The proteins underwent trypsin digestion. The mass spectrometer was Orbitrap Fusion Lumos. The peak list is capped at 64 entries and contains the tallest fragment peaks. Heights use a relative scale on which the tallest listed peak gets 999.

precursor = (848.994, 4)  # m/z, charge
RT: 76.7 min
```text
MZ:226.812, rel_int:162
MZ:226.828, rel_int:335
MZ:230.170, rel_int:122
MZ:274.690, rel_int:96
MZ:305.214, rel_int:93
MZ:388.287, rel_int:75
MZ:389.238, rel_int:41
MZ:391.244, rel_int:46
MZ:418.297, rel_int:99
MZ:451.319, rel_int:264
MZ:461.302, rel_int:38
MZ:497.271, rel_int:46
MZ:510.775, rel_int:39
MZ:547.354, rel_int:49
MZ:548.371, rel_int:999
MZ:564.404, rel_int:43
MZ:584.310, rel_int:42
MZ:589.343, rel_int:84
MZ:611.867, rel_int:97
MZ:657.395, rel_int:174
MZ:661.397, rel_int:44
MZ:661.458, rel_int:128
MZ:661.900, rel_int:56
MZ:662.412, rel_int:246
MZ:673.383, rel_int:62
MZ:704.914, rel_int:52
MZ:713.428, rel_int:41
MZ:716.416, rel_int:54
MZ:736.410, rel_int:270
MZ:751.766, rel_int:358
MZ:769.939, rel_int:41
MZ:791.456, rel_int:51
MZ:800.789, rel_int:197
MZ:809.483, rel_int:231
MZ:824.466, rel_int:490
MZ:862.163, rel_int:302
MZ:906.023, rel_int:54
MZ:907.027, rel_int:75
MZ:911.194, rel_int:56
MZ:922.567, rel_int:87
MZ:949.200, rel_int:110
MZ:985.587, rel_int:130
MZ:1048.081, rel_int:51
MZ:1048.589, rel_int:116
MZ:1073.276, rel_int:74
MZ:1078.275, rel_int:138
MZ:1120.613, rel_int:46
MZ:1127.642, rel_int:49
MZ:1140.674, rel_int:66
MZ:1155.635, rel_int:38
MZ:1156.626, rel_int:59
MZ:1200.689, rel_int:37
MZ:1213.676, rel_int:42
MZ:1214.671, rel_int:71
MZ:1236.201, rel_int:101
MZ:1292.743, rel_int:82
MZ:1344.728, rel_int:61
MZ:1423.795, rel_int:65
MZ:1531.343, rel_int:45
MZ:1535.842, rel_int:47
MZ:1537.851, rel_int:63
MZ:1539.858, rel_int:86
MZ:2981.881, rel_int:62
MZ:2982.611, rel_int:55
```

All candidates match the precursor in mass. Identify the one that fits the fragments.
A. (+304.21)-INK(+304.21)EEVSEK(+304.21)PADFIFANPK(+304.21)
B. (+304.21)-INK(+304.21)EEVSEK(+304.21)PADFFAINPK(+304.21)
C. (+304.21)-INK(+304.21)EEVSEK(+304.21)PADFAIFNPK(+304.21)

Answer: C
For the b and y ions, the match counts are 20 for A, 20 for B and 24 for C.

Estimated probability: 99%
Matched peaks: y2 at 548.371; b14+++ at 824.466; b12+++ at 751.766; b15+++ at 862.163; y1 at 451.319; y3 at 662.412; y4 at 809.483; b13+++ at 800.789; b9+++ at 657.395; b9++ at 985.587; b17+++ at 949.200; b14++ at 1236.201; b1 at 418.297; b5++ at 611.867; y2++ at 274.690; intact tag at 305.214; y5 at 922.567; b15++ at 1292.743; y7 at 1140.674; y10 at 1423.795; b16+++ at 911.194; b6++ M+1 at 661.900; b7++ at 704.914; internal NK(+304.21) at 547.354; b6++ at 661.397; b11+++ at 713.428; b13++ at 1200.689